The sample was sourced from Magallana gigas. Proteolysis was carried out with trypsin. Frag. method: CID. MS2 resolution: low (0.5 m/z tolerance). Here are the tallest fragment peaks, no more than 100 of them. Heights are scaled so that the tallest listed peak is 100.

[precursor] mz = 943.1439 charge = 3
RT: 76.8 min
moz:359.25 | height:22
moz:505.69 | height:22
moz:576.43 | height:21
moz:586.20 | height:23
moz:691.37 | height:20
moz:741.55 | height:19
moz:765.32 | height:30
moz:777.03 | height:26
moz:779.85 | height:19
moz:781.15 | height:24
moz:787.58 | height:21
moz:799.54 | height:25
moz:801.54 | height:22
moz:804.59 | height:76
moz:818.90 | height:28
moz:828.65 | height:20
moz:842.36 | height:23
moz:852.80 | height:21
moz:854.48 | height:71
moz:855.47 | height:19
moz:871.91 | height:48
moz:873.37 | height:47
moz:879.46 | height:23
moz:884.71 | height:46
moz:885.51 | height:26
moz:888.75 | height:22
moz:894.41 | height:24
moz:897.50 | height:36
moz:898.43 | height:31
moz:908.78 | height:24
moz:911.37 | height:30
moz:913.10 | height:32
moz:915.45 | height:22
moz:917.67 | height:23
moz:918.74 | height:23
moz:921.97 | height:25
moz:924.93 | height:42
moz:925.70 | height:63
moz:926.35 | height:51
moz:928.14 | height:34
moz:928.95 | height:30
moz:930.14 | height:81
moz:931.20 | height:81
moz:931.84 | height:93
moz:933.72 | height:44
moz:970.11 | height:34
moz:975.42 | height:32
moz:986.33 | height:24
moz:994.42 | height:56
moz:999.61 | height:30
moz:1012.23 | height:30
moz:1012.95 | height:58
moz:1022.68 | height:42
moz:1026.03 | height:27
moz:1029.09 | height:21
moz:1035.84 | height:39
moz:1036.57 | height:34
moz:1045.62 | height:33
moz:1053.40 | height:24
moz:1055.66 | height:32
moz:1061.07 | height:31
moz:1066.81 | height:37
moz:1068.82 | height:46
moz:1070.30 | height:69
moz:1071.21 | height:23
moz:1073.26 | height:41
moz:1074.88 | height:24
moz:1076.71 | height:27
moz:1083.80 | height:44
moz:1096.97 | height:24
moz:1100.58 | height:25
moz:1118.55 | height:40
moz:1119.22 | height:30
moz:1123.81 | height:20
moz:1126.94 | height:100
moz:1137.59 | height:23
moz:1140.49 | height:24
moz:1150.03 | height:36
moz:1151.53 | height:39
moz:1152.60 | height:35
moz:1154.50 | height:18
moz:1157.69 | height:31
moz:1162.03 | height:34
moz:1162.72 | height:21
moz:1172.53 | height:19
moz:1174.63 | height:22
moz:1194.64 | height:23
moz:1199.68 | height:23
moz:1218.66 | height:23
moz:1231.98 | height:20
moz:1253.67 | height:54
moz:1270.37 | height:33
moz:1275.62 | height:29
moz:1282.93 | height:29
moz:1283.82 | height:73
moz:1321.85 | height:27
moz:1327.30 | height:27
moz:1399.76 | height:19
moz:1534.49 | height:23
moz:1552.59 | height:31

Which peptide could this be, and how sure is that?
LVGEVNEIAQSIDALTEQLNNAENSR
Probability: 0.99

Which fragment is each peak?
1126.94  b21 2+
804.59  y7
1283.82  b24 2+
854.48  b8
925.70  b9
1012.95  b19 2+
1253.67  b12
1162.03  b22 2+
1045.62  y9
1275.62  y11
1327.30  b25 2+
777.03  b15 2+
1140.49  b11
917.67  y8
359.25  y3-NH3
1174.63  y10
576.43  y5
741.55  b7
855.47  b8 M+1

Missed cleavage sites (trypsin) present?
No site was missed.